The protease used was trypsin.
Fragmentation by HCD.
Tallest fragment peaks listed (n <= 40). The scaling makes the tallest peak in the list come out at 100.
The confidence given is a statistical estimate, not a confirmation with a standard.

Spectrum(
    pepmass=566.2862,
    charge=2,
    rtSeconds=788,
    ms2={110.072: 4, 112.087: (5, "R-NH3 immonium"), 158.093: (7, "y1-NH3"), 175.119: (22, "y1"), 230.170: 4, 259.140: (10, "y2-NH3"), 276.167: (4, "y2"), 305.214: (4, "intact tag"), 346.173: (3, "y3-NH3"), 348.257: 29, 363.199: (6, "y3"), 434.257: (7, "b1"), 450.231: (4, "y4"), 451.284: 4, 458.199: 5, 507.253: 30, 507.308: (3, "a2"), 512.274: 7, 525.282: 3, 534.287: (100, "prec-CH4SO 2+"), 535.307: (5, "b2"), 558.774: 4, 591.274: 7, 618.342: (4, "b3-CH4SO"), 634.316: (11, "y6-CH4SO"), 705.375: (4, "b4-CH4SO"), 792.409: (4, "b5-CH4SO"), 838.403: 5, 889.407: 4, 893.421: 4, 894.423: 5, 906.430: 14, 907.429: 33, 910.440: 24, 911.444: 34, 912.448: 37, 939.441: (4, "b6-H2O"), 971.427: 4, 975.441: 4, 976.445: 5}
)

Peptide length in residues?
Residue count: 7.

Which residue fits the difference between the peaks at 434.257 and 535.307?
The interval measures 101.050 and matches threonine (T), residue mass 101.048.

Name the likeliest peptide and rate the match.
[TMTpro]-ETM[Oxidation]SSTR [99%]

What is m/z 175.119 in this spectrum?
The signal at m/z 175.119 is annotated y1: the last residue (R), charge 1+.

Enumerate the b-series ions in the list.
b1 and b2.

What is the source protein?
Receptor-type tyrosine-protein phosphatase mu (PTPRM, P28827, Homo sapiens), residues 775 to 781.